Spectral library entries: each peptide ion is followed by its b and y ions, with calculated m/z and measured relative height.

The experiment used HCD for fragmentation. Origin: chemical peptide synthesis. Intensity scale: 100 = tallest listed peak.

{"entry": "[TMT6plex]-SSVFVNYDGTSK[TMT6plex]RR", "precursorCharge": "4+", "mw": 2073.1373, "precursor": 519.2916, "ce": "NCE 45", "data": [[175.119, 39, "y1"], [311.865, 12, "y6+++"], [317.202, 15, "b1"], [404.234, 73, "b2"], [438.782, 1, "y5++"], [467.293, 27, "y6++"], [503.303, 100, "b3"], [524.807, 7, "y7++"], [606.338, 5, "y8++"], [650.371, 54, "b4"], [663.360, 6, "y9++"], [712.894, 1, "y10++"], [749.440, 6, "b5"], [863.482, 3, "b6"]]}

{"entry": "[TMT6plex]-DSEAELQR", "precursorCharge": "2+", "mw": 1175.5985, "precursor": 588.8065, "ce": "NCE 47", "data": [[175.119, 100, "y1"], [303.178, 13, "y2"], [345.197, 39, "b1"], [416.262, 37, "y3"], [432.229, 19, "b2"], [545.304, 4, "y4"], [561.272, 84, "b3"], [616.341, 25, "y5"], [632.309, 73, "b4"], [745.384, 4, "y6"], [761.352, 94, "b5"], [832.416, 41, "y7"], [874.436, 8, "b6"]]}

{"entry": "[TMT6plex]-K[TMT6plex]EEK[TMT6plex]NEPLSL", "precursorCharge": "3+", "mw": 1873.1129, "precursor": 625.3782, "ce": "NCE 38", "data": [[132.102, 16, "y1"], [219.134, 33, "y2"], [294.218, 6, "b1++"], [332.218, 3, "y3"], [358.739, 14, "b2++"], [423.260, 10, "b3++"], [429.271, 14, "y4"], [515.311, 100, "y7++"], [601.889, 5, "b4++"], [658.911, 13, "b5++"], [723.432, 33, "b6++"], [771.958, 8, "b7++"], [828.500, 11, "b8++"], [845.513, 2, "b3"], [872.016, 2, "b9++"], [1287.699, 2, "y9"]]}

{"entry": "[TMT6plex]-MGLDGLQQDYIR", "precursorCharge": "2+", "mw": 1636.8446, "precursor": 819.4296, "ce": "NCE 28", "data": [[175.119, 25, "y1"], [288.203, 4, "y2"], [361.211, 22, "b1"], [418.232, 9, "b2"], [451.266, 68, "y3"], [531.316, 14, "b3"], [566.293, 3, "y4"], [646.343, 100, "b4"], [694.352, 4, "y5"], [703.365, 7, "b5"], [816.449, 17, "b6"], [822.410, 8, "y6"], [944.507, 12, "b7"], [992.516, 87, "y8"], [1072.566, 6, "b8"], [1107.543, 12, "y9"], [1187.593, 44, "b9"], [1220.627, 4, "y10"], [1277.648, 20, "y11"], [1350.656, 11, "b10"], [1463.740, 11, "b11"]]}

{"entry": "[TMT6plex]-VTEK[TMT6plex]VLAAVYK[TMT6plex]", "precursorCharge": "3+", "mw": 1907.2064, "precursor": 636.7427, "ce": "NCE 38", "data": [[329.239, 37, "b1"], [376.276, 41, "y1"], [430.286, 10, "b2"], [458.797, 44, "b4++"], [508.331, 76, "b5++"], [539.339, 71, "y2"], [559.329, 15, "b3"], [564.873, 100, "b6++"], [600.392, 87, "b7++"], [635.910, 98, "b8++"], [638.407, 39, "y3"], [675.450, 19, "y8++"], [685.445, 52, "b9++"], [709.445, 44, "y4"], [739.971, 8, "y9++"], [766.976, 8, "b10++"], [780.482, 45, "y5"], [790.495, 36, "y10++"], [893.566, 24, "y6"], [916.587, 2, "b4"], [992.634, 8, "y7"], [1015.655, 3, "b5"], [1128.739, 3, "b6"], [1199.776, 4, "b7"], [1270.813, 4, "b8"], [1369.882, 2, "b9"]]}

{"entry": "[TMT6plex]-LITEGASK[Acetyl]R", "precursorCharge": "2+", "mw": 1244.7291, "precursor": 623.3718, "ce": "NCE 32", "data": [[175.119, 79, "y1"], [343.254, 100, "b1"], [345.224, 10, "y2"], [432.257, 8, "y3"], [456.338, 62, "b2"], [503.294, 6, "y4"], [557.386, 20, "b3"], [560.315, 58, "y5"], [686.429, 40, "b4"], [689.358, 17, "y6"], [743.450, 16, "b5"], [790.405, 62, "y7"], [814.487, 33, "b6"], [901.519, 25, "b7"], [903.489, 85, "y8"], [1071.625, 14, "b8"]]}

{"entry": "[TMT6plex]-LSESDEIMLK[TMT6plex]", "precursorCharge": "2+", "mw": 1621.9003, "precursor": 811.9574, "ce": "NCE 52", "data": [[343.254, 99, "b1"], [376.276, 51, "y1"], [430.286, 48, "b2"], [489.360, 16, "y2"], [559.329, 30, "b3"], [620.400, 7, "y3"], [646.361, 11, "b4"], [761.388, 100, "b5"], [890.430, 24, "b6"], [1003.515, 2, "b7"]]}

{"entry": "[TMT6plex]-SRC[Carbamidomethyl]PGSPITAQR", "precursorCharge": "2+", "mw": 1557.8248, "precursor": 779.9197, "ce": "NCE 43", "data": [[175.119, 100, "y1"], [303.178, 11, "y2"], [317.202, 12, "b1"], [374.215, 11, "y3"], [437.724, 14, "b6++"], [473.303, 22, "b2"], [475.262, 10, "y4"], [486.250, 15, "b7++"], [542.792, 25, "b8++"], [593.316, 21, "b9++"], [628.835, 7, "b10++"], [633.334, 4, "b3"], [685.399, 16, "y6"], [692.864, 8, "b11++"], [874.440, 9, "b6"], [926.505, 35, "y9"], [1086.536, 16, "y10"], [1256.662, 4, "b10"], [1384.720, 6, "b11"]]}